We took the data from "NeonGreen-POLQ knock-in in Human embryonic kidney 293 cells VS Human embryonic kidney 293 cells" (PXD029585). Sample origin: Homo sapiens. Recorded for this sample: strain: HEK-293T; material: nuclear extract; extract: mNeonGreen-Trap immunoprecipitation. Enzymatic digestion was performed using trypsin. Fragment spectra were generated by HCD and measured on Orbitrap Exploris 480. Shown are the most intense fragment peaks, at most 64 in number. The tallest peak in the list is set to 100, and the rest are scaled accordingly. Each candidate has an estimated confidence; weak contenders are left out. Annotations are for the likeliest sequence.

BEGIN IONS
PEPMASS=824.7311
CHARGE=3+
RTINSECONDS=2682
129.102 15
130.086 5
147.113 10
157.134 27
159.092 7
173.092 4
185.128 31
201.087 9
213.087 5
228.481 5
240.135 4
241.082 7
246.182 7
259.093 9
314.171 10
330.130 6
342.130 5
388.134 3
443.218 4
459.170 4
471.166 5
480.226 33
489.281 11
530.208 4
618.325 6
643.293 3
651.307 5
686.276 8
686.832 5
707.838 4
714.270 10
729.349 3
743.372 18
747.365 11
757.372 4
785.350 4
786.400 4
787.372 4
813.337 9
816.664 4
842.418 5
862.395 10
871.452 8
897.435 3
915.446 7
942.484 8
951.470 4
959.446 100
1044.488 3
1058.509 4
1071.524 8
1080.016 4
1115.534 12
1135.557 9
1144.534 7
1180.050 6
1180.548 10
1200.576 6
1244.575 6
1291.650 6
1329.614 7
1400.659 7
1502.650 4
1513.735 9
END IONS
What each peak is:
| m/z | ion |
|---|---|
| 129.10 | y1-H2O |
| 130.09 | y1-NH3 |
| 147.11 | y1 |
| 157.13 | a2 |
| 159.09 | imm. W |
| 173.09 | internal AE-CO |
| 185.13 | b2 |
| 201.09 | internal AE |
| 213.09 | internal PD |
| 241.08 | internal EE-H2O |
| 246.18 | y2 |
| 259.09 | internal EE |
| 314.17 | b3 |
| 330.13 | internal AEE |
| 342.13 | internal PDE |
| 388.13 | internal EEE |
| 443.22 | b4 |
| 459.17 | internal AEEE |
| 480.23 | y8 2+ |
| 489.28 | y4 |
| 618.33 | y5 |
| 643.29 | b6 |
| 707.84 | b13 2+ |
| 714.27 | internal PDEEGW |
| 729.35 | y6-H2O |
| 747.37 | y6 |
| 757.37 | b14 2+ |
| 842.42 | b8 |
| 862.40 | y7 |
| 915.45 | y16 2+ |
| 959.45 | y8 |
| 1058.51 | y9 |
| 1080.02 | y19 2+ |
| 1115.53 | y10 |
| 1144.53 | y20 2+ |
| 1180.05 | y21 2+ |
| 1180.55 | y21 2+ isotope |
| 1244.58 | y11 |
| 1502.65 | y13 |
| 1513.74 | b14 |
Peptide call: IAEEEAKAKEEEGVPDEEGWVK - confident, 99%
Theoretical neutral mass: 2471.1704 Da; Error: +0.4 ppm; Share of listed intensity explained: 75%; Cleavages seen: 17 of 21; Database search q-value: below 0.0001